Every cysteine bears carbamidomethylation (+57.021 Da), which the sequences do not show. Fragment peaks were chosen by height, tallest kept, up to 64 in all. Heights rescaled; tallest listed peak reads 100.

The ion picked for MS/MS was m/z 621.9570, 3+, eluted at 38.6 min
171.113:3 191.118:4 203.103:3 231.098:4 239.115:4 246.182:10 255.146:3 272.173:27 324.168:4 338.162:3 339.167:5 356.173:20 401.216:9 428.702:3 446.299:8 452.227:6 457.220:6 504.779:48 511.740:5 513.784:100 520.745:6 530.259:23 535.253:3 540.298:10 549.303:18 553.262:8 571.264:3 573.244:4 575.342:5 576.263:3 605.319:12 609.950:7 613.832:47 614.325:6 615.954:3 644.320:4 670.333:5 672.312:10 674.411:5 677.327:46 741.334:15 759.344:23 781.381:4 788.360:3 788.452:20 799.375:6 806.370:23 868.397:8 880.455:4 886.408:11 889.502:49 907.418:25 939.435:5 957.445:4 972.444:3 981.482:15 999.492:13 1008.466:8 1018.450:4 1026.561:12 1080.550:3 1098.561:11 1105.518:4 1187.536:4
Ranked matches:
- VSHQGYSPTTEFEEPR | 99%
Calculated mass: 1862.8435 Da; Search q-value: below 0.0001; Measured neutral mass: 1862.849 Da; Residues whose order the peaks leave open: V1-H3, G5-Y6, P15-R16
What each peak is:
255.146: y2-NH3+
272.173: y2+
324.168: b3+
339.167: y5++
401.216: y3+
428.702: b8++
452.227: b4+
520.745: b10-H2O++
530.259: y4+
553.262: y9++
615.954: precursor-H2O+++
644.320: a6+
672.312: b6+
677.327: y5+
741.334: b7-H2O+
759.344: b7+
788.360: y6-H2O+
806.370: y6+
907.418: y7+
939.435: b9-H2O+
957.445: b9+
1008.466: y8+
1105.518: y9+
1187.536: b11+
Likely co-fragmented peptide: FAHTNVESLVK (2+, m/z 622.84): y2+ 246.182, b3+ 356.173, y4+ 446.299, b4+ 457.220, b5+ 571.264, y5+ 575.342, b6+ 670.333, y6+ 674.411, y7+ 788.452, b7+ 799.375, b8+ 886.408, y8+ 889.502, b9+ 999.492, y9+ 1026.561, b10+ 1098.561

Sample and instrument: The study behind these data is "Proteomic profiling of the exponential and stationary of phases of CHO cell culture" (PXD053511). Taxonomy: Cricetulus griseus. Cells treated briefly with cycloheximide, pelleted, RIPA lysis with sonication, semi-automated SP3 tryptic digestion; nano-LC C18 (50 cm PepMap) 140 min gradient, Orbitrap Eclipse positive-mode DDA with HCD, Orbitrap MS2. The peptides result from digestion with trypsin. MS2 spectra: HCD, acquired on Orbitrap Eclipse.